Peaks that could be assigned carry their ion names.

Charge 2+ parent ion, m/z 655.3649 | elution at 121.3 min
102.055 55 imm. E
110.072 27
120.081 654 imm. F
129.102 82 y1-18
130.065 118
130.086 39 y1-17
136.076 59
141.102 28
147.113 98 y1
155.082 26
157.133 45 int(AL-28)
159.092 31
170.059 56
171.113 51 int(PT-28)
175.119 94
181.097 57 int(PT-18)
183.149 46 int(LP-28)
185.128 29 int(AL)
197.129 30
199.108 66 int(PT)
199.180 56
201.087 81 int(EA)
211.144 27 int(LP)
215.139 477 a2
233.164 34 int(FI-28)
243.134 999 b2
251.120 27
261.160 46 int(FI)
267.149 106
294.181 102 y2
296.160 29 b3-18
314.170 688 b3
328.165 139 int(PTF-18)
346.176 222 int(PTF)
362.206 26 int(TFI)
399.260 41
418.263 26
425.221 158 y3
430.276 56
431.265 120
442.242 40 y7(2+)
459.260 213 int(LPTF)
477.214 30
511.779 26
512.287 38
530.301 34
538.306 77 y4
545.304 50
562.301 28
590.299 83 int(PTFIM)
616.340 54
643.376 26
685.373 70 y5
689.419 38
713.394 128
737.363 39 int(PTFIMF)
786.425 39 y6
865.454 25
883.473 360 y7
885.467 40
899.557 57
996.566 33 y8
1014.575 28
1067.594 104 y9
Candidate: IEALPTFIMFK
Confidence in the match: almost certain, 99%
Alternatives: none close
Mods: none
Molecular formula: C64H100N12O15S
Monoisotopic mass: 1308.7152 Da
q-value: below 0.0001
Residues whose order the peaks leave open: I1-E2
Likely interfering peptide: FFDPLSLAGTIK (2+), giving y4 (418.263), y7 (689.419), y9 (899.557), y10 (1014.575)

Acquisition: Material from Glycine max was analysed. Digestion protease: trypsin. The data come from Q Exactive HF.